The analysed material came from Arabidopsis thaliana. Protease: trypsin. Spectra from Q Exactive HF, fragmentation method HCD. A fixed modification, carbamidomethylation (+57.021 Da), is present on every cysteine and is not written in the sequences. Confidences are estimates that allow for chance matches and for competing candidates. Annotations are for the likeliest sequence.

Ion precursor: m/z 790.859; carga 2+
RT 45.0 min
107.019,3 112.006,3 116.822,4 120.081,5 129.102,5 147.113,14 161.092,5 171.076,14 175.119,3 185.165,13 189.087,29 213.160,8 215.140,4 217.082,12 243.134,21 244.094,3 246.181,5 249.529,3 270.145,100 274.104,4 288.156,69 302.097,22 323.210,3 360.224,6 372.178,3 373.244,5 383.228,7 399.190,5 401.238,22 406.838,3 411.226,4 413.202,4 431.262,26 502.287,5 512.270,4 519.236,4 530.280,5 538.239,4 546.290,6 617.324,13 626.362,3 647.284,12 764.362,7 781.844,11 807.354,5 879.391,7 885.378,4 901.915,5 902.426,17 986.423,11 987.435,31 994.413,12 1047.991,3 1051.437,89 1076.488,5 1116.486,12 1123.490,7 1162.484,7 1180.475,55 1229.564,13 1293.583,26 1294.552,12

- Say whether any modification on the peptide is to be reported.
  Yes. What should be reported: oxidation on M9.

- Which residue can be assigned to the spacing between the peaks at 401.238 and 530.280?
  The observed gap, 129.042, agrees with the residue mass of glutamate (E), 129.043.

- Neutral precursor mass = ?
  The m/z less the proton mass (1.00728), all multiplied by 2, is 1579.703 Da.

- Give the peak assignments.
  129.102: y(1)-18, 147.113: y(1), 161.092: a(2), 171.076: b(2)-18, 185.165: int(VL-28), 189.087: b(2), 213.160: int(VL), 215.140: int(LE-28), 243.134: int(LE), 246.181: y(2), 270.145: b(3)-18, 288.156: b(3), 302.097: int(EGD), 360.224: y(3), 373.244: a(4), 383.228: b(4)-18, 401.238: b(4), 431.262: y(4), 502.287: a(5), 512.270: b(5)-18, 530.280: b(5), 546.290: y(5), 617.324: y(6), 647.284: y(12)^2, 764.362: y(7), 781.844: precursor-18^2, 879.391: y(8), 987.435: y(10)-64, 994.413: y(9), 1051.437: y(10), 1116.486: y(11)-64, 1180.475: y(11), 1229.564: y(12)-64

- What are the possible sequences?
  TSVLEGDDM(ox)ADANVK
Probability: 99%

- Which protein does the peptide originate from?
  ABC transporter F family member 4 (ABCF4, Q9M1H3), residues 147 to 161.